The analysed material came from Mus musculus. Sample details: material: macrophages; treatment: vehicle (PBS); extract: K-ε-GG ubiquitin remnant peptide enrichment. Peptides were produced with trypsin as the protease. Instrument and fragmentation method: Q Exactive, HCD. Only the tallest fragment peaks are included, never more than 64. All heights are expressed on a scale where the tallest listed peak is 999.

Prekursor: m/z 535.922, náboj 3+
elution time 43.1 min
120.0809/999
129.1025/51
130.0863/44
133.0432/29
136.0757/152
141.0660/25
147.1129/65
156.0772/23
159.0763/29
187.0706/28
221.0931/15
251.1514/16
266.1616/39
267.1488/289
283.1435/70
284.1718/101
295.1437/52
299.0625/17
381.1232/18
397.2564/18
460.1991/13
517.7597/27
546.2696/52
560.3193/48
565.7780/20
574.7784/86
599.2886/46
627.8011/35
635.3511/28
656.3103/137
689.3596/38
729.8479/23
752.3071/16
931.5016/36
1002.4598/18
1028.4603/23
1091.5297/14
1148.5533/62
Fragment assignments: 120.0809 = immonium F; 129.1025 = y(1)-H2O; 130.0863 = y(1)-NH3; 133.0432 = immonium C(cam); 136.0757 = immonium Y; 147.1129 = y(1); 221.0931 = internal YG; 251.1514 = internal LH; 266.1616 = y(2)-H2O; 267.1488 = a(2); 284.1718 = y(2); 295.1437 = b(2); 381.1232 = internal YGC[Carbamidomethyl]; 397.2564 = y(3); 460.1991 = internal GC[Carbamidomethyl]K[GG]; 546.2696 = y(7)^2; 560.3193 = y(4); 565.7780 = y(8)-H2O^2; 574.7784 = y(8)^2; 656.3103 = y(9)^2; 689.3596 = y(5); 729.8479 = y(10)^2; 931.5016 = y(6); 1091.5297 = y(7); 1148.5533 = y(8)
Best match: FFYGC[Carbamidomethyl]K[GG]EYLHK
Match confidence: 0.99
Modified residues: carbamidomethylation on C5 and a diglycine remnant of ubiquitin on K6; Intensity explained: 86%; Bond coverage: 10 of 10; Neutral mass: 1604.744 Da; Stretches of unproven order: none